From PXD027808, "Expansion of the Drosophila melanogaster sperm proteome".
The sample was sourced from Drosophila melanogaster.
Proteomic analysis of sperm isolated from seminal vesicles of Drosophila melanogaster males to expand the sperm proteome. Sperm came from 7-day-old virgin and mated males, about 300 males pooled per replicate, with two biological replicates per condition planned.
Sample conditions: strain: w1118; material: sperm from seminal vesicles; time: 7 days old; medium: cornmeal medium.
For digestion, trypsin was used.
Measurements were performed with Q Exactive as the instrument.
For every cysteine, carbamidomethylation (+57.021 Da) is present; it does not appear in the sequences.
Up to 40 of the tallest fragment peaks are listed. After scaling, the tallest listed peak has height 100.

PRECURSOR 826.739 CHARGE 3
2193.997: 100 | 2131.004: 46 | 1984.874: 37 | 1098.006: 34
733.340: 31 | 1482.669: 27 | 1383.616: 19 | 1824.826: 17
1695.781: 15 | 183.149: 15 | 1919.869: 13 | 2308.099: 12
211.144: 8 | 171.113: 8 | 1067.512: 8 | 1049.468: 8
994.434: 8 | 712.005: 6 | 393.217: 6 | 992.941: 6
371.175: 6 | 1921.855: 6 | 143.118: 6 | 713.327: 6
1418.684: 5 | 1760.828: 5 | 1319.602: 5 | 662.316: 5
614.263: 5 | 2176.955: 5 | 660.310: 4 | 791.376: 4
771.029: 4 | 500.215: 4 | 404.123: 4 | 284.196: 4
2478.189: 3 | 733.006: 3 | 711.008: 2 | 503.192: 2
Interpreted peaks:
m/z 393.22: y3 +M[+15.9949]VK
m/z 662.32: y6 +PGD
m/z 1383.62: y12
m/z 1482.67: y13 +V
m/z 791.38: y14^2 +V
m/z 1695.78: y15 +N
m/z 1824.83: y16 +E
m/z 1984.87: y17 +C
m/z 992.94: y17^2
m/z 1049.47: y18^2 +L
m/z 1098.01: y19^2 +P
m/z 2308.10: y20 +I
m/z 171.11: b2 +GL
m/z 284.20: b3 +I
m/z 1418.68: y13-64
m/z 733.34: y13-17^2
m/z 1760.83: y16-64
m/z 2131.00: y19-64
m/z 2176.96: y19-18
m/z 143.12: a2
m/z 2478.19: p
m/z 183.15: int(IP-28)
m/z 211.14: int(IP)
m/z 371.18: int(PLC)
m/z 404.12: int(CEN)
m/z 500.22: int(PLCE)
m/z 503.19: int(CENV)
m/z 614.26: int(PLCEN)
m/z 713.33: int(PLCENV)
Possible identities:
1) GLIPLCENVVGCNSFRPGDM[+15.9949]VK: almost certain, 99%
Modifications: oxidation on M20 | Elemental formula: C105H172N30O33S3 | Matched intensity: 69% | Neutral mass: 2477.195 Da | Order not shown by the fragments: G1-L2, G11-R16, P17-D19, M20-K22